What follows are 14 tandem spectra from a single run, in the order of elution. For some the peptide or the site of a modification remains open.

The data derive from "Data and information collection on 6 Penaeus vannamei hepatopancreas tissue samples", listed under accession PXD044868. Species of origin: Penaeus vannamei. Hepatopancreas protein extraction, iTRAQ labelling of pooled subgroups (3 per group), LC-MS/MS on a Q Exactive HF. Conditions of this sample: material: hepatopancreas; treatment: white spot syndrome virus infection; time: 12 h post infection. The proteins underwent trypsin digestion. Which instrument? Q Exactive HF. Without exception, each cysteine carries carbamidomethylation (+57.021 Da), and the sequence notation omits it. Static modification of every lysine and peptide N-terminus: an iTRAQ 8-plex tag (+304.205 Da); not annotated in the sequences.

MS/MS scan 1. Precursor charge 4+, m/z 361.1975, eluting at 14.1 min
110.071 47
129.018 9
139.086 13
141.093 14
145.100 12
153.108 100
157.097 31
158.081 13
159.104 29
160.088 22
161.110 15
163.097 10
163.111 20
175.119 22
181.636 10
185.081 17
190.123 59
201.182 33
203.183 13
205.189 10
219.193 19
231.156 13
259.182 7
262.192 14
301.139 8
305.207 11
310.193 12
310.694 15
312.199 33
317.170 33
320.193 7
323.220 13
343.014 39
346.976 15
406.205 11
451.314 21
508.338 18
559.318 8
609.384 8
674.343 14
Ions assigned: 110.071 = immonium H, 175.119 = y(1), 674.343 = y(6), 406.205 = y(7) 2+, 559.318 = y(5)
Top hit: PSAAHDAEIAR
Assignment confidence: 0.70
Lower-ranked matches: other [0.30]

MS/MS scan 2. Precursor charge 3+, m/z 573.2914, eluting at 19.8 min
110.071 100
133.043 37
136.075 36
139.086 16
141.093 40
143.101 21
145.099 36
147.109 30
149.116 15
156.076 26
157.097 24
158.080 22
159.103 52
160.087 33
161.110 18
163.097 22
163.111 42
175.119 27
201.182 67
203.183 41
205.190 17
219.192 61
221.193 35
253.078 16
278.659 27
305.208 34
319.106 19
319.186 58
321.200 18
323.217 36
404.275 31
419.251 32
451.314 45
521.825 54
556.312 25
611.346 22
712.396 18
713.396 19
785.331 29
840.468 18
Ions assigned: 110.071 = immonium H, 451.314 = y(1), 133.043 = immonium C(cam), 136.075 = immonium Y, 305.208 = whole tag, 419.251 = b(1), 278.659 = b(2) 2+, 556.312 = b(2), 611.346 = y(2)
Top hit: NHYVCECK
Assignment confidence: 0.25
Lower-ranked matches: other [0.75]

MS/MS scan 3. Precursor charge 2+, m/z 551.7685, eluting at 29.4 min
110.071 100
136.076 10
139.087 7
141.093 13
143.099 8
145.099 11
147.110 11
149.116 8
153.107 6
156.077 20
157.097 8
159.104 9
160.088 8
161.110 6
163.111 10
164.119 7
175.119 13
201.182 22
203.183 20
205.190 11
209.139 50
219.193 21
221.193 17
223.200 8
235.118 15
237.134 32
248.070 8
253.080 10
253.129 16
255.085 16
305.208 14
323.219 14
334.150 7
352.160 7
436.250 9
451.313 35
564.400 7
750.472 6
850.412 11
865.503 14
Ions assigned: 110.071 = immonium H, 156.077 = y(1), 253.129 = y(2), 235.118 = y(2)-H2O, 850.412 = b(5), 436.250 = b(1), 334.150 = y(6) 2+
Top hit: MWGGNPH
Assignment confidence: 0.35
Lower-ranked matches: other [0.65]

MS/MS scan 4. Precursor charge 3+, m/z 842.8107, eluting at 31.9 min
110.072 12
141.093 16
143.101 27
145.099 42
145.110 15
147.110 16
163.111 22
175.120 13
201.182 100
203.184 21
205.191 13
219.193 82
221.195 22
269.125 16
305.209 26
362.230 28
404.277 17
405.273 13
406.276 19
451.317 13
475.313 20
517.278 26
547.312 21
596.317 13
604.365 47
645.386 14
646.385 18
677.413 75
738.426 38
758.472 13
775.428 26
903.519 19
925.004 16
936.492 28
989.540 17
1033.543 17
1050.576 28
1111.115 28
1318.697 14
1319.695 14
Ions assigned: 677.413 = y(3), 604.365 = b(6) 2+, 738.426 = b(9) 2+, 362.230 = b(1), 1050.576 = y(6), 936.492 = y(5)-NH3, 517.278 = y(6)-NH3 2+, 775.428 = b(5), 547.312 = b(3), 903.519 = int. PFEPK, 646.385 = b(4), 1033.543 = y(6)-NH3, 925.004 = b(12) 2+, 269.125 = int. PGN, 1319.695 = y(9) 13C, 1318.697 = y(9), 758.472 = int. VEKP
Top hit: GGQVEKPGNPFEPKE at M+1
Assignment confidence: 0.99

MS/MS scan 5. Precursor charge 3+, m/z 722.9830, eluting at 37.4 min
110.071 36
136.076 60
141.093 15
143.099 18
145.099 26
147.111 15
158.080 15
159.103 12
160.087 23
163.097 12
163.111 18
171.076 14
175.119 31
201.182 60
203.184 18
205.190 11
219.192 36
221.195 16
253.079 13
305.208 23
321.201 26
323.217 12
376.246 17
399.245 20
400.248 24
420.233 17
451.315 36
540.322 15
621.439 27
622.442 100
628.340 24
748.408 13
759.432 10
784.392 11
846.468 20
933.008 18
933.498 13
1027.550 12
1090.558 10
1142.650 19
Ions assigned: 136.076 = immonium Y, 110.071 = immonium H, 420.233 = b(1)
Top hit: DYIHFTQDDNQGCYS
Assignment confidence: 0.40
Lower-ranked matches: other [0.60]

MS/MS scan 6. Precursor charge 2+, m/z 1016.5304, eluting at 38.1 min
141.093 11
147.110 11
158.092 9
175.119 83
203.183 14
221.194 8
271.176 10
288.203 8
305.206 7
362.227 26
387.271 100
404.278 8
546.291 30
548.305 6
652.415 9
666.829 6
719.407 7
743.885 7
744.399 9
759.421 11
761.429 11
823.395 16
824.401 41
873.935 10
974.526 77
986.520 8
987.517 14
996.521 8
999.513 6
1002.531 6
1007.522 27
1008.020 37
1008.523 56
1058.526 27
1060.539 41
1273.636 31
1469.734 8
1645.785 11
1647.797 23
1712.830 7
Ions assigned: 175.119 = y(1), 1008.523 = precursor-NH3 2+ 13C, 1008.020 = precursor-NH3 2+, 1007.522 = precursor-H2O 2+, 1647.797 = b(14), 271.176 = y(2)-NH3, 652.415 = y(6), 158.092 = y(1)-NH3, 288.203 = y(2), 404.278 = b(1)
Top hit: VTGVDTDADSDIGPPIR
Assignment confidence: 0.55
Lower-ranked matches: other [0.45]

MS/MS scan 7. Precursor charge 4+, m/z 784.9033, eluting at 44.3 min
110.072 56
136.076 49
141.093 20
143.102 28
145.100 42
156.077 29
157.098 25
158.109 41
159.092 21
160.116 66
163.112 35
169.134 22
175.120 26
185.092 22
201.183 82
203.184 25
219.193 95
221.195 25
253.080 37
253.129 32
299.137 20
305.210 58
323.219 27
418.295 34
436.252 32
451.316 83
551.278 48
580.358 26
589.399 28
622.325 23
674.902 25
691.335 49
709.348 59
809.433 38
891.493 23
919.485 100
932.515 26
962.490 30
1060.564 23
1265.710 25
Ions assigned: 919.485 = b(6), 451.316 = y(1), 709.348 = b(4), 305.210 = whole tag, 110.072 = immonium H, 691.335 = b(4)-H2O, 551.278 = b(2), 809.433 = y(11) 2+, 436.252 = b(1), 580.358 = y(2), 932.515 = y(5), 891.493 = a(6), 622.325 = b(3), 1060.564 = y(6), 299.137 = int. PSN
Top hit: MN(+0.98)ASPLPSNTAEAEMLLQSHQEK at M+1
Assignment confidence: 0.85
Lower-ranked matches: MN(+0.98)ASPLPSN(+0.98)TAEAEMLLQSHQEK [0.05]
A deamidated peptide is hard to tell from a heavier isotope of the unmodified one.

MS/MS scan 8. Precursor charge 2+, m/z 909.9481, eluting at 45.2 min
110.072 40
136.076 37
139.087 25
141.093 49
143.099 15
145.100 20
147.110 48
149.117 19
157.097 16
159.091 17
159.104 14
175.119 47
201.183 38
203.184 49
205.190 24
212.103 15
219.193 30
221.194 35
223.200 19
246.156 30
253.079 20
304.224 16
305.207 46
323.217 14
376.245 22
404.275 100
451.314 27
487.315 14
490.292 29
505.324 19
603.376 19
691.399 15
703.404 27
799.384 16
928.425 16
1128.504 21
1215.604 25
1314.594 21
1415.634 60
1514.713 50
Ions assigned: 404.275 = b(1), 1415.634 = y(11), 175.119 = y(1), 110.072 = immonium H, 246.156 = y(2), 1314.594 = y(10), 1128.504 = y(9), 505.324 = b(2), 159.091 = immonium W, 799.384 = y(6), 928.425 = y(7), 691.399 = b(3), 487.315 = b(2)-H2O
Top hit: VTWAEETWHEAR
Assignment confidence: 0.99

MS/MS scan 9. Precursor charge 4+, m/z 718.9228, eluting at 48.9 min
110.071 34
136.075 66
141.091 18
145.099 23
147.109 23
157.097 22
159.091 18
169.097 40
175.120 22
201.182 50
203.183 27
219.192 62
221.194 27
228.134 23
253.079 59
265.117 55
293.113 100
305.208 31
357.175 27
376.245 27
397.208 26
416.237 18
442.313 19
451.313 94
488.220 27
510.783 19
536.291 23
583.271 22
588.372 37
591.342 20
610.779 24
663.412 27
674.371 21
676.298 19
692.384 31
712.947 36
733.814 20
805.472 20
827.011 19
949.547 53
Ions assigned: 451.313 = y(1), 712.947 = y(7) 2+, 692.384 = b(5), 376.245 = b(1), 663.412 = y(6) 2+, 674.371 = b(5)-H2O, 805.472 = b(6), 591.342 = b(4), 827.011 = y(9) 2+, 442.313 = y(2) 2+
Top hit: ASGATLNTSLEVVDVLDKK
Assignment confidence: 0.99

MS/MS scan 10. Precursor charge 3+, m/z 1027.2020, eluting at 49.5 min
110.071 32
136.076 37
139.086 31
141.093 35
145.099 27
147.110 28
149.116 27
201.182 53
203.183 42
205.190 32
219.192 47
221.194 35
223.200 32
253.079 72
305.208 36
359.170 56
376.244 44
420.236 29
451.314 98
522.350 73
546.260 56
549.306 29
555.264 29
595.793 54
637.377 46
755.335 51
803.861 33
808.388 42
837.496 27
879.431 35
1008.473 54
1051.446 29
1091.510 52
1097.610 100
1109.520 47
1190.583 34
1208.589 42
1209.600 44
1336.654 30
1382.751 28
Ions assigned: 1097.610 = y(7), 451.314 = y(1), 522.350 = y(2), 1008.473 = b(7), 1091.510 = b(8)-H2O, 1109.520 = b(8), 637.377 = y(3), 1209.600 = b(9) 13C, 376.244 = b(1), 1208.589 = b(9), 808.388 = b(5), 136.076 = immonium Y, 879.431 = b(6), 1190.583 = b(9)-H2O, 1336.654 = b(10), 549.306 = y(7) 2+, 1382.751 = y(10), 837.496 = y(5)
Top hit: ASESEAETVQFTIN(+0.98)GLPYTVDAK
Assignment confidence: 0.90

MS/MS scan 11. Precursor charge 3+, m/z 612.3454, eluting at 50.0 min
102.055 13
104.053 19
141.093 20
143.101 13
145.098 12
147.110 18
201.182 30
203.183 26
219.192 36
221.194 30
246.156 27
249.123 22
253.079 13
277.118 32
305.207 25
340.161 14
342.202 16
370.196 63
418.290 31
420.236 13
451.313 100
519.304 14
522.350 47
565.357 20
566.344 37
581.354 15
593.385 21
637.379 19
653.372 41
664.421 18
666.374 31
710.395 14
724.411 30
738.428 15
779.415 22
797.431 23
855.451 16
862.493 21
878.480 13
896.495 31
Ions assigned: 451.313 = y(1), 666.374 = b(3), 246.156 = y(2)-NH3 2+, 862.493 = b(5), 565.357 = y(3), 104.053 = immonium M, 519.304 = b(2), 420.236 = b(1), 102.055 = immonium E
Top hit: DVFPVMFEGGK at M+1
Assignment confidence: 0.90

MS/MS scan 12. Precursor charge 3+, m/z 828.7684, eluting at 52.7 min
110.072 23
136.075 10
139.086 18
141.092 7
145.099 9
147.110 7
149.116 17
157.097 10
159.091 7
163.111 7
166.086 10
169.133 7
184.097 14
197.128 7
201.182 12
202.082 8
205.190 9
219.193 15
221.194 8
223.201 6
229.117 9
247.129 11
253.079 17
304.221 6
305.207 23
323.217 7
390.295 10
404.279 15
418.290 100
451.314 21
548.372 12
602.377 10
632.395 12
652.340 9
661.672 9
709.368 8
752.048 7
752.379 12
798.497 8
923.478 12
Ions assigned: 110.072 = immonium H, 404.279 = b(1), 632.395 = b(3), 923.478 = b(14) 2+
Top hit: VLDLEGQLEADRDSHAAEVL
Assignment confidence: 0.50
Lower-ranked matches: other [0.50]

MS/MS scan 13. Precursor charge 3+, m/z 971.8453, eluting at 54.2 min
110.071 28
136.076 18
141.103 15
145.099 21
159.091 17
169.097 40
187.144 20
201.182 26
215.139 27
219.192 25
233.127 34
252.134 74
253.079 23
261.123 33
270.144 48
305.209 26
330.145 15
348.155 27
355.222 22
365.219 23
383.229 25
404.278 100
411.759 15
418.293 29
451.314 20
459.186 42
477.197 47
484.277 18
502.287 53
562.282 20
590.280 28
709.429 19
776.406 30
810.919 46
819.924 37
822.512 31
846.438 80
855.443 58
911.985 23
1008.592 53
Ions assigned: 404.278 = b(1), 846.438 = b(13)-H2O 2+, 252.134 = int. PAT-H2O, 855.443 = b(13) 2+, 502.287 = y(5), 1008.592 = b(6), 270.144 = int. PAT, 477.197 = int. PYSE, 810.919 = b(12)-H2O 2+, 169.097 = int. PA, 819.924 = b(12) 2+, 233.127 = int. PY-CO, 261.123 = int. PY, 822.512 = b(5), 776.406 = b(11) 2+, 590.280 = int. PYSEL, 110.071 = immonium H, 215.139 = y(2)-H2O, 348.155 = int. PYS, 383.229 = int. LPAT, 911.985 = b(14) 2+, 355.222 = b(4) 2+, 709.429 = b(4), 136.076 = immonium Y, 484.277 = y(5)-H2O, 159.091 = immonium W, 330.145 = int. PYS-H2O, 141.103 = int. PA-CO, 411.759 = b(5) 2+
Top hit: VPAHLWPSTEESAIPYSELPATLT
Assignment confidence: 0.90

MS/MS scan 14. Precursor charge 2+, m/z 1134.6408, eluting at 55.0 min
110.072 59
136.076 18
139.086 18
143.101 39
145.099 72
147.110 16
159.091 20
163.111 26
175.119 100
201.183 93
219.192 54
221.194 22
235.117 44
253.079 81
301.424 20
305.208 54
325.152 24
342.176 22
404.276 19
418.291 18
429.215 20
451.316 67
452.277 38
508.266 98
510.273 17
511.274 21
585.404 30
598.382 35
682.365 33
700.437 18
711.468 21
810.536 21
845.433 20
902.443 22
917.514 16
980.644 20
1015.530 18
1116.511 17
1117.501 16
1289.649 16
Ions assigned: 451.316 = y(1), 452.277 = b(1), 598.382 = y(2), 682.365 = b(3), 902.443 = b(5), 711.468 = y(3), 810.536 = y(4), 980.644 = y(6), 845.433 = b(4), 1015.530 = b(6), 136.076 = immonium Y
Top hit: FTEYGLSADGIVLFK
Assignment confidence: 0.99